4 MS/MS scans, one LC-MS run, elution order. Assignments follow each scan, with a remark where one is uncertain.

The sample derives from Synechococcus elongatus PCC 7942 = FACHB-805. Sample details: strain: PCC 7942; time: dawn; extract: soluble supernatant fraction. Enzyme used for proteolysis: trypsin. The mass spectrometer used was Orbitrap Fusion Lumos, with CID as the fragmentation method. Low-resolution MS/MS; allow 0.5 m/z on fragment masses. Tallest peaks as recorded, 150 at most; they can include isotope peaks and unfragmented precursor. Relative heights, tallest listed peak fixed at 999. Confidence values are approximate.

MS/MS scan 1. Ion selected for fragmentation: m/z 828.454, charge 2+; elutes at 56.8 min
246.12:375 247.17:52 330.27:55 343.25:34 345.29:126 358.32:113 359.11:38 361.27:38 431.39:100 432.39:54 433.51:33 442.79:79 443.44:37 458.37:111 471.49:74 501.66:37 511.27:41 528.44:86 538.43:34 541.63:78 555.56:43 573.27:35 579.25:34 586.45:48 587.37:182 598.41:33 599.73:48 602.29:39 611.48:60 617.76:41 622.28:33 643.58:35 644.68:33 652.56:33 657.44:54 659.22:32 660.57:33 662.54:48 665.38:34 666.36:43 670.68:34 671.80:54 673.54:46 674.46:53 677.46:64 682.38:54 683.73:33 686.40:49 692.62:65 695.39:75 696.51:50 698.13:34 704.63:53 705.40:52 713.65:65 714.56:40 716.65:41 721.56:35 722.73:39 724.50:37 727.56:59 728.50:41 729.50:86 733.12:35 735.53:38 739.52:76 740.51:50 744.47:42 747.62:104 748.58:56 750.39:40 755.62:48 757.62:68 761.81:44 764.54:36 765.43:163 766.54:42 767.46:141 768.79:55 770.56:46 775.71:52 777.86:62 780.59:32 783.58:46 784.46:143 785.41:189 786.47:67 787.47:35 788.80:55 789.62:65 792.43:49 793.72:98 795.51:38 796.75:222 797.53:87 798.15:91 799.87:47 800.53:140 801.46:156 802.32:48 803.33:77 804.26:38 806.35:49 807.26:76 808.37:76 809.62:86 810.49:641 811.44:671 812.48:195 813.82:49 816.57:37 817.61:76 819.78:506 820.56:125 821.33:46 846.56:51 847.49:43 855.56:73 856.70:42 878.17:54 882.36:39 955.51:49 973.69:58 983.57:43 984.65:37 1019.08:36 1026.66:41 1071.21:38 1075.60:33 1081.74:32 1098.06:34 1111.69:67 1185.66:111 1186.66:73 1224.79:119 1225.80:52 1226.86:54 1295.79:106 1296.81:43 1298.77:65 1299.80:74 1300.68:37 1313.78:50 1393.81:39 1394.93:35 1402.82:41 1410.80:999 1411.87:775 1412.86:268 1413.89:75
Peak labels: {"246.12": "y_2", "361.27": "y_3", "801.46": "y_7", "1185.66": "y_11", "1298.77": "y_12", "358.32": "b_1", "528.44": "b_3", "727.56": "b_5", "855.56": "b_6", "983.57": "b_7", "1111.69": "b_8", "1224.79": "b_9", "1295.79": "b_10", "1410.80": "b_11", "343.25": "y_3-H2O", "784.46": "y_7-NH3", "511.27": "b_3-NH3", "1393.81": "b_11-NH3", "330.27": "a_1", "443.44": "a_2", "819.78": "parent-H2O++", "802.32": "y_7 iso1", "856.70": "b_6 iso1", "1186.66": "y_11 iso1", "1225.80": "b_9 iso1", "1296.81": "b_10 iso1", "1394.93": "b_11-NH3 iso1", "1411.87": "b_11 iso1"}
Proposed sequence: (tmt)-QIGAQQQQLAN(deam)AR
Estimated probability: 99%
Next best: none found
Monoisotopic mass: 1654.8954 Da
Measured neutral mass: 1654.893 Da
Order taken from the database: A4-Q5, A12-R13

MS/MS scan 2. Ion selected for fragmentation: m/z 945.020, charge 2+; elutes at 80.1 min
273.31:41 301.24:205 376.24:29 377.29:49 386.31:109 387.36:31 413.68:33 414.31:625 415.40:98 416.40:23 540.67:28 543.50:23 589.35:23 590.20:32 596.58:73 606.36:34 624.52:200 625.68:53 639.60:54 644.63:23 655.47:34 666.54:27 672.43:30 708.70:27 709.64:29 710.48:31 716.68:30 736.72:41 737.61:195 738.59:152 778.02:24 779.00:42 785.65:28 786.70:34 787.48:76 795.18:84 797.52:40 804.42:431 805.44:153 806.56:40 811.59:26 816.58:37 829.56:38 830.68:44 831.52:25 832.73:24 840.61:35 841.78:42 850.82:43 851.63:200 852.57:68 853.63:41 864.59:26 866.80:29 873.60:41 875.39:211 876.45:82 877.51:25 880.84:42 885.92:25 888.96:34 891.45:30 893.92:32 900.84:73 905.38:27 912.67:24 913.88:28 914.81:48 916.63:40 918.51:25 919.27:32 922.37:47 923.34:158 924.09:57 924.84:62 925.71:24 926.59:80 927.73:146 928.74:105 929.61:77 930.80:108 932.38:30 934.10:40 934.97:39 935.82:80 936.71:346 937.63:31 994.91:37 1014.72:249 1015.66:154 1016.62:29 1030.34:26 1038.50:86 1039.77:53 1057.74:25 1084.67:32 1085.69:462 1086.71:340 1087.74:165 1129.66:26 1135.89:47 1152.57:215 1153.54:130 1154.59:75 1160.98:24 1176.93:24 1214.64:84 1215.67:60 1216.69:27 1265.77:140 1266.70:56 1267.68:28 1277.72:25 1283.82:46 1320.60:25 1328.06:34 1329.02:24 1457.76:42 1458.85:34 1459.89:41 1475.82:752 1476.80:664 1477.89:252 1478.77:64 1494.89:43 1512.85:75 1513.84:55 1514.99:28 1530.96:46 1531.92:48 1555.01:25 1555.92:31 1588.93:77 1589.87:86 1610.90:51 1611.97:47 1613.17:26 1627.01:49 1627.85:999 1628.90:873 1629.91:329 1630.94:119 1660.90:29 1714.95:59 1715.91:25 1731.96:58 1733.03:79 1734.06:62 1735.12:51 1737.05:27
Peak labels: {"377.29": "y_3", "804.42": "y_7", "875.39": "y_8", "1038.50": "y_9", "1152.57": "y_10", "1475.82": "y_13", "1588.93": "y_14", "795.18": "y_14++", "301.24": "b_1", "414.31": "b_2", "624.52": "b_4", "737.61": "b_5", "851.63": "b_6", "1014.72": "b_7", "1085.69": "b_8", "1283.82": "b_10", "1512.85": "b_12", "1627.85": "b_13", "1714.95": "b_14", "1457.76": "y_13-H2O", "1494.89": "b_12-H2O", "1610.90": "b_13-NH3", "273.31": "a_1", "386.31": "a_2", "709.64": "a_5", "1057.74": "a_8", "1265.77": "b_10-H2O or y_11", "415.40": "b_2 iso1", "625.68": "b_4 iso1", "805.44": "y_7 iso1", "852.57": "b_6 iso1", "876.45": "y_8 iso1", "1015.66": "b_7 iso1", "1086.71": "b_8 iso1", "1153.54": "y_10 iso1", "1476.80": "y_13 iso1", "1513.84": "b_12 iso1", "1589.87": "y_14 iso1", "1611.97": "b_13-NH3 iso1", "1628.90": "b_13 iso1", "1715.91": "b_14 iso1"}
Proposed sequence: (tmt)-ALPLLNYAPTTQN(deam)SR
Estimated probability: 95%
Next best: none found
Monoisotopic mass: 1888.0257 Da
Measured neutral mass: 1888.025 Da
Order taken from the database: P3-L4, P9-T10, T11-Q12

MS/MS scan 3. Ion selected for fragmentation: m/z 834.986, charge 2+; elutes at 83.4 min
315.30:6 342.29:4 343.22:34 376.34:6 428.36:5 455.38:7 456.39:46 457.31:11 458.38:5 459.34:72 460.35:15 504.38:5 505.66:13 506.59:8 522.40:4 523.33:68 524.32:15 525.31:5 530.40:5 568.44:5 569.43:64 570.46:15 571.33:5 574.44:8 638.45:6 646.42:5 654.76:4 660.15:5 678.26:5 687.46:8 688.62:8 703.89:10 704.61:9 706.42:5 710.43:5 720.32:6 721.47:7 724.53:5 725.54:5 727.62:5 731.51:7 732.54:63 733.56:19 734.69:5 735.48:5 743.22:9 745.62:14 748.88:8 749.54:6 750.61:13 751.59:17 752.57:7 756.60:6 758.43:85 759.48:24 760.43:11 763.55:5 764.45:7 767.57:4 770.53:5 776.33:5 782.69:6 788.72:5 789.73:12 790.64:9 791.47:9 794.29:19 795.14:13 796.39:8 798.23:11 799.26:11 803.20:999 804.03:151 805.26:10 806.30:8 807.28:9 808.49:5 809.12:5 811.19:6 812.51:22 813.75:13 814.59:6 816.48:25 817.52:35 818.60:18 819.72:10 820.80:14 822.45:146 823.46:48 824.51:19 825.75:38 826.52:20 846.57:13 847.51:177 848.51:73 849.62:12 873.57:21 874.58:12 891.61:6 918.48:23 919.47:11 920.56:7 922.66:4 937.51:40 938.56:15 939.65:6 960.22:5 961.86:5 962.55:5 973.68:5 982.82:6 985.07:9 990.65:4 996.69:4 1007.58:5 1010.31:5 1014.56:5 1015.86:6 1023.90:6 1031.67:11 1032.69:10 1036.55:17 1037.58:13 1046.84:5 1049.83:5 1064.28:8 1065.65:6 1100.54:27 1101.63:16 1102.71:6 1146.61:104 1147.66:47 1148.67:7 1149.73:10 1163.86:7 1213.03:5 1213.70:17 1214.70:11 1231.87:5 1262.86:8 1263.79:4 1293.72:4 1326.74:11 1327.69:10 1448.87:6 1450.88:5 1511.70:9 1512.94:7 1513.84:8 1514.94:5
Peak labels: {"523.33": "y_2", "822.45": "y_5", "937.51": "y_6", "1100.54": "y_7", "343.22": "b_1", "456.39": "b_2", "569.43": "b_3", "732.54": "b_4", "847.51": "b_5", "918.48": "b_6", "1146.61": "b_8", "457.31": "b_2 iso1", "524.32": "y_2 iso1", "570.46": "b_3 iso1", "733.56": "b_4 iso1", "823.46": "y_5 iso1", "848.51": "b_5 iso1", "938.56": "y_6 iso1", "1101.63": "y_7 iso1", "1147.66": "b_8 iso1"}
Proposed sequence: (tmt)-LLLYN(deam)ALDM(ox)K(tmt)
Estimated probability: 99%
Next best: none found
Monoisotopic mass: 1667.9574 Da
Measured neutral mass: 1667.957 Da
Order taken from the database: L7-D8, M9-K10

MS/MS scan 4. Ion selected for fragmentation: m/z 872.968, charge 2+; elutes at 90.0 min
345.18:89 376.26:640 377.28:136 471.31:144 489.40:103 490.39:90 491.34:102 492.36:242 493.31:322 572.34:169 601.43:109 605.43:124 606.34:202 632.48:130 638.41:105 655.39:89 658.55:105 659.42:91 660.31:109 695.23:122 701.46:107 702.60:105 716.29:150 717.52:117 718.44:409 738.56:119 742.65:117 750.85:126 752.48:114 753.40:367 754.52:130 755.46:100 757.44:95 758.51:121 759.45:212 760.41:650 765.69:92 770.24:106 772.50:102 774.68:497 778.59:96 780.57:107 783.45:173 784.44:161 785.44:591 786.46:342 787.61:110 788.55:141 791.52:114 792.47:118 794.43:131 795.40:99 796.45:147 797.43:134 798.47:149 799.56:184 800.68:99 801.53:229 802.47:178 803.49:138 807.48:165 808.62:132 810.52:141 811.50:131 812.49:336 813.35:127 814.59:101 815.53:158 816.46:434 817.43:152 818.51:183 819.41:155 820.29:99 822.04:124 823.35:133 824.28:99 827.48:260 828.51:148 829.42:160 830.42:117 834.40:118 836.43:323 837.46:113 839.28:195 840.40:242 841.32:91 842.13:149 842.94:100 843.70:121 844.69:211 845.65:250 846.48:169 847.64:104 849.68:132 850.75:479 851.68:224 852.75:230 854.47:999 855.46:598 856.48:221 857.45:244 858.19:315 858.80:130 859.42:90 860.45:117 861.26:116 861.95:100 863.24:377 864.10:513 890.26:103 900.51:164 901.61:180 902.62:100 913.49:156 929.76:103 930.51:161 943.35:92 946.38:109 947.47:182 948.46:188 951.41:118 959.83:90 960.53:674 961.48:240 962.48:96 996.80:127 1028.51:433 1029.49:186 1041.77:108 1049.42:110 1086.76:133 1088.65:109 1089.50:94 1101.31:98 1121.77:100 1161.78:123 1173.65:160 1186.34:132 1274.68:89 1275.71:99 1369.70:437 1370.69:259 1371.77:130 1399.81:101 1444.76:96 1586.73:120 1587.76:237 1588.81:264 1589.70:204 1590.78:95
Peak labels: {"376.26": "y_1", "491.34": "y_2", "638.41": "y_3", "785.44": "y_4", "900.51": "y_5", "1173.65": "y_7", "1274.68": "y_8", "1444.76": "y_10", "471.31": "b_3", "572.34": "b_4", "960.53": "b_7", "1369.70": "b_10", "827.48": "b_6-H2O", "864.10": "parent-H2O++", "377.28": "y_1 iso1", "786.46": "y_4 iso1", "828.51": "b_6-H2O iso1", "961.48": "b_7 iso1"}
Proposed sequence: (tmt)-AGLTSWDFFDK(tmt)
Estimated probability: 70%
Next best: none found
Measured neutral mass: 1743.921 Da